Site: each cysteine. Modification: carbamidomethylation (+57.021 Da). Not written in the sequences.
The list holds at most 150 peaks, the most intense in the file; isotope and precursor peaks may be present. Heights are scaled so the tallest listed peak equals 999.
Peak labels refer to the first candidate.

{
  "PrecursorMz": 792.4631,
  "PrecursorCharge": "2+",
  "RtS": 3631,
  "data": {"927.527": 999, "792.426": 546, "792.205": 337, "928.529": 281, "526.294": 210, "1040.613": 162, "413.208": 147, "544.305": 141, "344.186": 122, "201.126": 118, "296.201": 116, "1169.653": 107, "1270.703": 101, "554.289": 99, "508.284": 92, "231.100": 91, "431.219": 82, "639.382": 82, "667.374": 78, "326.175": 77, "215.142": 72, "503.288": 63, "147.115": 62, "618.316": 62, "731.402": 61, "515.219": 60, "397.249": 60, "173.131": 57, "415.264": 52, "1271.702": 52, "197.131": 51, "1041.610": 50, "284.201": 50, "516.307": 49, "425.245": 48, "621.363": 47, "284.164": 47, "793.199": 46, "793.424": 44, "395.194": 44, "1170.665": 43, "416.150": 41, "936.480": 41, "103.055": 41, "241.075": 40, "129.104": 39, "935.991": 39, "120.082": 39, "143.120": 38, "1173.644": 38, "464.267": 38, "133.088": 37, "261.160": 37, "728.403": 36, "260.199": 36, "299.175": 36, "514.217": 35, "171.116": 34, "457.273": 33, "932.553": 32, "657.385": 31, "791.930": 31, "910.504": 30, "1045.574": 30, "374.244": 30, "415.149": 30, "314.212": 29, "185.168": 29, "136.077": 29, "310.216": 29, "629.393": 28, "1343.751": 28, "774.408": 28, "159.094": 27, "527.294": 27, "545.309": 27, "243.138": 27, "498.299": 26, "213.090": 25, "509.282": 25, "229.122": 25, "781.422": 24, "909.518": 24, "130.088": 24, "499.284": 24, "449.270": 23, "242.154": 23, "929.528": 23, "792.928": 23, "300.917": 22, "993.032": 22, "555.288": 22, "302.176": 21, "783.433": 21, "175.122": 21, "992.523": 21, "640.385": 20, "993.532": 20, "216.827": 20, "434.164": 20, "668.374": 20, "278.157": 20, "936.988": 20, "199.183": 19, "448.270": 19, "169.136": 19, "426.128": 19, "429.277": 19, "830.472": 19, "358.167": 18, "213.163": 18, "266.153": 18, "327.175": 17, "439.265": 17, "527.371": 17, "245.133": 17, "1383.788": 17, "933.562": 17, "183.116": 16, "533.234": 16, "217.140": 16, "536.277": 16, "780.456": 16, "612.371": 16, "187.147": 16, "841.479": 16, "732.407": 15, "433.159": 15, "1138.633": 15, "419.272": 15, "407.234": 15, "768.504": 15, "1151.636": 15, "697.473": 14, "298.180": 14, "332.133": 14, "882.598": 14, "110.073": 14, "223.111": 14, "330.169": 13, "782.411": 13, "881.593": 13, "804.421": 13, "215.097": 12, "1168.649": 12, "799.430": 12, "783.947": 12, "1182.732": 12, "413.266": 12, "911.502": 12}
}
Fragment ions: 147.115 [y1]; 261.160 [y2]; 374.244 [y3]; 503.288 [y4]; 618.316 [y5]; 731.402 [y6]; 830.472 [y7]; 927.527 [y8]; 464.267 [y8++]; 1040.613 [y9]; 1169.653 [y10]; 1270.703 [y11]; 1383.788 [y12]; 201.126 [b2]; 314.212 [b3]; 415.264 [b4]; 544.305 [b5]; 657.385 [b6]; 129.104 [y1-H2O]; 130.088 [y1-NH3]; 909.518 [y8-H2O]; 910.504 [y8-NH3]; 1151.636 [y10-H2O]; 183.116 [b2-H2O]; 296.201 [b3-H2O]; 397.249 [b4-H2O]; 526.294 [b5-H2O]; 639.382 [b6-H2O]; 173.131 [a2]; 516.307 [a5]; 629.393 [a6]; 783.947 [precursor-NH3++]; 169.136 [internal PV-CO]; 185.168 [internal VI-CO]; 187.147 [internal LT-CO]; 197.131 [internal PV]; 213.090 [internal TE-H2O]; 213.163 [internal VI]; 215.142 [internal LT]; 229.122 [internal ID]; 231.100 [internal TE]; 243.138 [internal EI]; 284.164 [internal SLT-H2O]; 302.176 [internal SLT]; 310.216 [internal IPV]; 326.175 [internal LTE-H2O]; 344.186 [internal LTE]; 358.167 [internal IDE]; 425.245 [internal PVID]; 431.219 [internal SLTE]; 457.273 [internal LTEI]; 554.289 [internal PVIDE]; 667.374 [internal PVIDEI]; 327.175 [internal LTE-H2O iso1]; 527.294 [b5-H2O iso1]; 545.309 [b5 iso1]; 555.288 [internal PVIDE iso1]; 640.385 [b6-H2O iso1]; 668.374 [internal PVIDEI iso1]; 732.407 [y6 iso1]; 911.502 [y8-NH3 iso1]; 928.529 [y8 iso1]; 929.528 [y8 iso2]; 1041.610 [y9 iso1]; 1170.665 [y10 iso1]; 1271.702 [y11 iso1]
Assignment: LSLTEIPVIDEINK
Certainty: very high
Modified residues: none | Elemental formula: C71H122N16O24 | Mass error: +18.8 ppm | Cleavages seen: 12 of 13 | Source protein: Septation ring formation regulator EzrA (ezrA, A0AAW9JUH8) | Position in protein: 40-53 | Taxon: Carnobacterium maltaromaticum | Measured neutral mass: 1582.912 Da
Probably mixed in: IQGIGAGFIPEVLDR (2+, m/z 792.95): 175.122 [y1]; 242.154 [b2]; 299.175 [b3]; 728.403 [y6]; 1045.574 [y9]; 1173.644 [y11]; 1343.751 [y13]

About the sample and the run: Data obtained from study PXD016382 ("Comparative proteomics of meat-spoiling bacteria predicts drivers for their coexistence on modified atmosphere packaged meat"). Experimental condition: material: bacterial cells; medium: meat simulation medium; time: exponential growth phase. Protein digestion was performed with trypsin. The instrument was Q Exactive HF-X, and the fragmentation method was HCD.